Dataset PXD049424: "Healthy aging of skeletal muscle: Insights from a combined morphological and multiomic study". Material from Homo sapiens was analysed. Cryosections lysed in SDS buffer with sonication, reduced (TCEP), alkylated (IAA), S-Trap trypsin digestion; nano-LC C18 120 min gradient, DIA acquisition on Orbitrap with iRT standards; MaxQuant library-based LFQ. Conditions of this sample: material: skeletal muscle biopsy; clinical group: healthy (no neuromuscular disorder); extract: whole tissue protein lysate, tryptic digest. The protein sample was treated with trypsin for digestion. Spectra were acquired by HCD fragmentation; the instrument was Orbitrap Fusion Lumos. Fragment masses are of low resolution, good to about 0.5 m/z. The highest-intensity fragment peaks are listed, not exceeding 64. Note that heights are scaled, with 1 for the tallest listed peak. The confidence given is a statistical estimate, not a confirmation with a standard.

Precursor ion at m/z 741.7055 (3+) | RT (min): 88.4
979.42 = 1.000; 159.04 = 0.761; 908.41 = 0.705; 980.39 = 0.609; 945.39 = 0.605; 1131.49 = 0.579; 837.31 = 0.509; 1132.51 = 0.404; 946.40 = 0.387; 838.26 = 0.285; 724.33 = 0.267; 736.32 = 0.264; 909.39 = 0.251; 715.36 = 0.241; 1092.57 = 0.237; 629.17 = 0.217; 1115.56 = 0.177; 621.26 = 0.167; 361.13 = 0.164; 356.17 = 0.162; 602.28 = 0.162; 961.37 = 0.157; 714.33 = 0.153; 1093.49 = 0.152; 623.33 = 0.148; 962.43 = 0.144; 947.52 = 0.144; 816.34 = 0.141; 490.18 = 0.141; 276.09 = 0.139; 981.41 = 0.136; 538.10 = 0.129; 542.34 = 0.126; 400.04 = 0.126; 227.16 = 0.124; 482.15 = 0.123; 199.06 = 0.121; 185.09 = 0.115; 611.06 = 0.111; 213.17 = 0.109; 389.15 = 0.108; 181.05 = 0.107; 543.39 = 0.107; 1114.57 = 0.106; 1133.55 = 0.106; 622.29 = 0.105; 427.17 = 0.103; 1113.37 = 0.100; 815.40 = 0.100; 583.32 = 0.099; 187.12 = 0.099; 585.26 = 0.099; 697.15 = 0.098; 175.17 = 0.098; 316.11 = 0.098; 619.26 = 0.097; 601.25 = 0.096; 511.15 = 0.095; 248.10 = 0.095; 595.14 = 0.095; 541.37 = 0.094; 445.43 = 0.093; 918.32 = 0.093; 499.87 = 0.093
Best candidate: KEMNVLTEWLAATDMELTK
ID confidence: high, 99%
Modified residues: none
Elemental formula: C97H159N23O32S2
Theoretical neutral mass: 2222.0963 Da
Explained intensity: 62%
Organism: Homo sapiens
Order not shown by the fragments: K1-M3, N4-V5, M15-E16, T18-K19
Peaks accounted for: 159.04: imm W; 181.05: y3 2+; 248.10: y2; 361.13: y3 or a3; 389.15: b3; 490.18: y4 or y9 2+; 585.26: b5-NH3; 602.28: b5; 621.26: y5; 715.36: b6; 736.32: y6; 816.34: b7; 837.31: y7; 838.26: y7 iso1; 908.41: y8; 909.39: y8 iso1; 945.39: b8; 946.40: b8 iso1; 979.42: y9; 980.39: y9 iso1; 1092.57: y10; 1093.49: y10 iso1; 1131.49: b9; 1132.51: b9 iso1